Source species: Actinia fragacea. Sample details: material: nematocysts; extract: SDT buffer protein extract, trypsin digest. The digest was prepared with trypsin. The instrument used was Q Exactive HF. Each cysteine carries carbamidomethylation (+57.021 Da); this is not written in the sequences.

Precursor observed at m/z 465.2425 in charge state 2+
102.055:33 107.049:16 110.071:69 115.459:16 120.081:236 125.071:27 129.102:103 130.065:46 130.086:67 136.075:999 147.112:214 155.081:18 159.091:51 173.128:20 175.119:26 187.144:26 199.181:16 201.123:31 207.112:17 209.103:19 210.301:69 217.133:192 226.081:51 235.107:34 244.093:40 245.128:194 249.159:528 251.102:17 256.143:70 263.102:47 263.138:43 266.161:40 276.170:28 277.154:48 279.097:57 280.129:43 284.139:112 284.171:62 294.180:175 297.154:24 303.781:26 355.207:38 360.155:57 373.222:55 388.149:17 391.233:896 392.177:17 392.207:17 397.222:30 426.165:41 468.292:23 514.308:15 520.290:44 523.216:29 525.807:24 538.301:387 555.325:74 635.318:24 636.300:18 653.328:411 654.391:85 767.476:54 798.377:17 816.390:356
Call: LYDFPFK
How sure: confident
Next best: -
Intensity explained: 79%; Protein match: Nck-associated protein 1 homolog isoform X2 (LOC116294716, A0A6P8I037); Location: 1127-1133; Neutral mass: 928.470 Da
Assignments:
mz,ion
120.081,imm. F
129.102,y1-H2O
130.086,y1-NH3
136.075,imm. Y
147.112,y1
217.133,internal FP-CO
235.107,internal DF-CO
245.128,internal FP
249.159,a2
251.102,internal YD-CO
263.102,internal DF
276.170,y2-H2O
277.154,b2
279.097,internal YD
294.180,y2
360.155,internal DFP
373.222,y3-H2O
391.233,y3
392.177,b3
426.165,internal YDF
520.290,y4-H2O
523.216,internal YDFP
538.301,y4
635.318,y5-H2O
636.300,b5
653.328,y5
798.377,y6-H2O
816.390,y6